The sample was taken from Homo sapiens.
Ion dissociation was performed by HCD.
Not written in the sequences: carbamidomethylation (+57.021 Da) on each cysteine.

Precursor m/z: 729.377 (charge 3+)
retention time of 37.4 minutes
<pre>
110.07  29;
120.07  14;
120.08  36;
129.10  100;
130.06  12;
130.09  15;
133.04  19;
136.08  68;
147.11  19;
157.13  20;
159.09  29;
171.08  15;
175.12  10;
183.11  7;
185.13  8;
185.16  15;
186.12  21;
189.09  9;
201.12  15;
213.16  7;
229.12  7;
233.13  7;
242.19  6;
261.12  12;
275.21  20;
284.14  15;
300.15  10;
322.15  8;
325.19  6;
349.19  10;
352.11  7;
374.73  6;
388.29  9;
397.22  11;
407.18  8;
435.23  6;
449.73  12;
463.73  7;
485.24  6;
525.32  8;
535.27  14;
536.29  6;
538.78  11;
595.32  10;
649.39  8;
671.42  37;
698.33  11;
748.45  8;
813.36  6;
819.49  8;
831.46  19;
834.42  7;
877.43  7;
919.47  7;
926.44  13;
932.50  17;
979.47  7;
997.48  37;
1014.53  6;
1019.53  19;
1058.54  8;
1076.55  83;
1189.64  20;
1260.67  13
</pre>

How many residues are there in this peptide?
Length: 18 residues.

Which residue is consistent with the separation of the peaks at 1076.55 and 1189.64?
Delta = 113.09; match: leucine or isoleucine (L/I) (residue mass 113.08).

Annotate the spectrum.
ion	m/z
y1-18	129.10
y1-17	130.09
imm. C(cam)	133.04
imm. Y	136.08
y1	147.11
internal LA-28	157.13
imm. W	159.09
internal ST-18	171.08
internal LA	185.13
internal GK	186.12
internal ST	189.09
internal N(+0.98)L-28	201.12
internal N(+0.98)L	229.12
internal LK	242.19
y2	275.21
internal PW	284.14
internal N(+0.98)LA	300.15
b3	349.19
y3	388.29
internal PWL	397.22
b6^2+	407.18
b7^2+	463.73
internal PWLK	525.32
b4	535.27
y9^2+	538.78
y10^2+	595.32
y5	671.42
b5	698.33
b6	813.36
y6	831.46
y15^2+	919.47
b7	926.44
y7	932.50
b8-18	979.47
b8	997.48
y8	1019.53
y9-18	1058.54
y9	1076.55
y10	1189.64
y11	1260.67

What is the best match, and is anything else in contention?
YGKWYN(+0.98)LAIGSTCPWLKK, very strong, 99%

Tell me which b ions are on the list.
b3, b4, b5, b6, b7 and b8.